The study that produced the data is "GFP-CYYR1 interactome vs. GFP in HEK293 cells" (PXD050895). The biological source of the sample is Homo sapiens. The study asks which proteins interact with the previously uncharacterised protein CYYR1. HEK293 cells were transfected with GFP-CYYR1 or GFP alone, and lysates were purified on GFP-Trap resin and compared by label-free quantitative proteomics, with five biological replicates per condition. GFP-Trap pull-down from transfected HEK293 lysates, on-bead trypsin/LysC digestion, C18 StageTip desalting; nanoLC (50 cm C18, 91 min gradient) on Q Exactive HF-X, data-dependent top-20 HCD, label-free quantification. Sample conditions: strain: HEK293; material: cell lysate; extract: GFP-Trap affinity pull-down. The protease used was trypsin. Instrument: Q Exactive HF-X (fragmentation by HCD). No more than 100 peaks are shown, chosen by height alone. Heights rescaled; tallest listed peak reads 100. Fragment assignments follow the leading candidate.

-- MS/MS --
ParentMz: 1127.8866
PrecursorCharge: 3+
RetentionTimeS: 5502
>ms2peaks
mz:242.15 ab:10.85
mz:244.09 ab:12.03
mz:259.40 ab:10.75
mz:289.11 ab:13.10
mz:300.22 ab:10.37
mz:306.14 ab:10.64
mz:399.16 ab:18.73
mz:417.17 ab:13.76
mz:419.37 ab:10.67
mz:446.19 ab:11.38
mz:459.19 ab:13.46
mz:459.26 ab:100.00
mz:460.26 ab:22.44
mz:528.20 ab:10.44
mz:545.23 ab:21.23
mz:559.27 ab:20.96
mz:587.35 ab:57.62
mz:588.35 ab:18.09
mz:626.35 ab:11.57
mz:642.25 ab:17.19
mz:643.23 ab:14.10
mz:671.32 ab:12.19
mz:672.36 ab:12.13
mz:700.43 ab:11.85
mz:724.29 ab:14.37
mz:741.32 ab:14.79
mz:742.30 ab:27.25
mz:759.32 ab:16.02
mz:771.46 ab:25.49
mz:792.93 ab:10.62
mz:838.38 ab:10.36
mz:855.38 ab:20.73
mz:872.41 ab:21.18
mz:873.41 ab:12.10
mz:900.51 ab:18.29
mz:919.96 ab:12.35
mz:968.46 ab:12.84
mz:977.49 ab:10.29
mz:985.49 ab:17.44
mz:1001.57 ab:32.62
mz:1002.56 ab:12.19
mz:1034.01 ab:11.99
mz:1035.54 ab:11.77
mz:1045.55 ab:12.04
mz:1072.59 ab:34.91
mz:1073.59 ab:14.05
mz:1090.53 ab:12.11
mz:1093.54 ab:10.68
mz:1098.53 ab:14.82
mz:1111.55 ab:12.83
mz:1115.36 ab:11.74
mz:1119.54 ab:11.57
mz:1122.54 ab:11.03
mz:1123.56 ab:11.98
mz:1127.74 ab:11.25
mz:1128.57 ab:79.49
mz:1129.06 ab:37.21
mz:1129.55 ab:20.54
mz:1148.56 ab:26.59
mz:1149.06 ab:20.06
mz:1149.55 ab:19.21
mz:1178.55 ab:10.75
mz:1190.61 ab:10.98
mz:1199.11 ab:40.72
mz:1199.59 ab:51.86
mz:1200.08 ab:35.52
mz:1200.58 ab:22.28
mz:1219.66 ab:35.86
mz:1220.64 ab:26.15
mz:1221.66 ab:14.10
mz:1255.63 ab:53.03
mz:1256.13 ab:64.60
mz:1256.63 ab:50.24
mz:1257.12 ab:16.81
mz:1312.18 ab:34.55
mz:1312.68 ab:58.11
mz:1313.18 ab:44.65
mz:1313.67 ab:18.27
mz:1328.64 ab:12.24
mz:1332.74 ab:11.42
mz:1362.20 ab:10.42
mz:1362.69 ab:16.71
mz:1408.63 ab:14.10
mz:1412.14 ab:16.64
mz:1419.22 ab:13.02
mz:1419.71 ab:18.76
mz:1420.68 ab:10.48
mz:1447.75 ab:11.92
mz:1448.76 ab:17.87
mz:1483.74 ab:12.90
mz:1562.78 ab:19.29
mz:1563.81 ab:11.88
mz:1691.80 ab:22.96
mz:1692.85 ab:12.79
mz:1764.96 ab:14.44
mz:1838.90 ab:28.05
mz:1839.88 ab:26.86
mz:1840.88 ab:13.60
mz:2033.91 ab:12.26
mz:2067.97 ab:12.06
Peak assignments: 459.26 -> y4, 1256.13 -> y22 2+ isotope, 1312.68 -> y23 2+ isotope, 587.35 -> y5, 1255.63 -> y22 2+, 1256.63 -> y22 2+ 2nd isotope, 1313.18 -> y23 2+ 2nd isotope, 1219.66 -> y11, 1072.59 -> y10, 1312.18 -> y23 2+, 1001.57 -> y9, 1838.90 -> y16, 742.30 -> b7-NH3, 1148.56 -> y20 2+, 771.46 -> y7, 460.26 -> y4 isotope, 545.23 -> b5, 872.41 -> b8, 855.38 -> b8-NH3, 1149.06 -> y20 2+ isotope, 1562.78 -> y14, 1149.55 -> y20 2+ 2nd isotope, 399.16 -> b4-H2O, 900.51 -> y8, 1313.67 -> y23 2+ 3rd isotope, 588.35 -> y5 isotope, 985.49 -> b9, 642.25 -> b6-H2O, 1257.12 -> y22 2+ 3rd isotope, 759.32 -> b7, 741.32 -> b7-H2O, 643.23 -> b6-NH3, 417.17 -> b4, 289.11 -> b3, 1419.22 -> y25 2+, 968.46 -> b9-NH3, 919.96 -> y16 2+, 873.41 -> b8 isotope, 244.09 -> internal QD, 1034.01 -> y18 2+, 700.43 -> y6, 1332.74 -> y12, 446.19 -> internal TTQD, 528.20 -> b5-NH3
Sequence: SNSQQDVILTTQDIFEDDIFATEAIKPSQK - fairly high
Modified residues: none | Elemental formula: C147H233N37O54 | Theoretical neutral mass: 3380.6624 Da | Precursor mass error: -7.2 ppm | Intensity explained: 55% | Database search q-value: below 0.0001 | Protein: WASH complex subunit 2A (WASHC2A, Q641Q2) | Neutral mass: 3380.638 Da | Order not shown by the fragments: S1-S3, D6-V7, T11-Q12, D13-I14, F15-E16, P27-K30